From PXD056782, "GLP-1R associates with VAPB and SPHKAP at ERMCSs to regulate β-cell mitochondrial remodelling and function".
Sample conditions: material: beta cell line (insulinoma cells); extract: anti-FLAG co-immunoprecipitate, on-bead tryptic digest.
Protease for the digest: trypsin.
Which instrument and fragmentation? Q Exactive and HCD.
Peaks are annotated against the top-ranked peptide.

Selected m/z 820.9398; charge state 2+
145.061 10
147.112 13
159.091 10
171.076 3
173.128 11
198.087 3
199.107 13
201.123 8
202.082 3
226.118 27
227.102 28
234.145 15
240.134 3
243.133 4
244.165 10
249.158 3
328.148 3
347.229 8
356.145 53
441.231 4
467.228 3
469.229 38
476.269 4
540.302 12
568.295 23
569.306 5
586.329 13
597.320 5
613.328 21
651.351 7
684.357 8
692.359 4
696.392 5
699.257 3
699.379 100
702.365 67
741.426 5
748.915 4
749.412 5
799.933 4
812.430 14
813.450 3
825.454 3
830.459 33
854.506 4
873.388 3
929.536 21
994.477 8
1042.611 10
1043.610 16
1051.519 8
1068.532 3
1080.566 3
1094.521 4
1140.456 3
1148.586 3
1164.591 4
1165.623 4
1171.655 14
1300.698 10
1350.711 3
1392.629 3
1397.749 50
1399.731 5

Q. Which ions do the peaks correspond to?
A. 145.061 b1 | 147.112 y1 | 173.128 int(LS-CO) | 199.107 int(PE-CO) | 201.123 int(LS) | 226.118 b2-H2O | 227.102 int(PE) | 234.145 y2 | 243.133 int(EL) | 347.229 y3 | 356.145 int(PEE) | 469.229 int(PEEL) | 476.269 y4 | 568.295 int(PEELV) | 586.329 y10^2 | 684.357 y6-H2O | 696.392 int(PEELVK) | 699.379 y12^2 | 702.365 y6 | 748.915 y13^2 | 749.412 y13^2 isotope | 812.430 precursor-NH3^2 | 830.459 y7 | 929.536 y8 | 1042.611 y9 | 1148.586 b10-NH3 | 1171.655 y10 | 1300.698 y11 | 1397.749 y12

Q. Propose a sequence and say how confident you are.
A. [+43.0058]-TVPEELVKPEELSK, probability 90%

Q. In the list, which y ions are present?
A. y1, y2, y3, y4, y6, y7, y8, y9, y10, y11, y12 and y13.

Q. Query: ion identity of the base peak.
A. The peak at m/z 699.379 comes from y12^2, that is, the last 12 residues (PEELVKPEELSK), charge 2+.

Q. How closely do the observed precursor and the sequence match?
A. Theory gives m/z 820.9407; the error is then -1.1 ppm.

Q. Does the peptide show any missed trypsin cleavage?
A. Zero missed sites.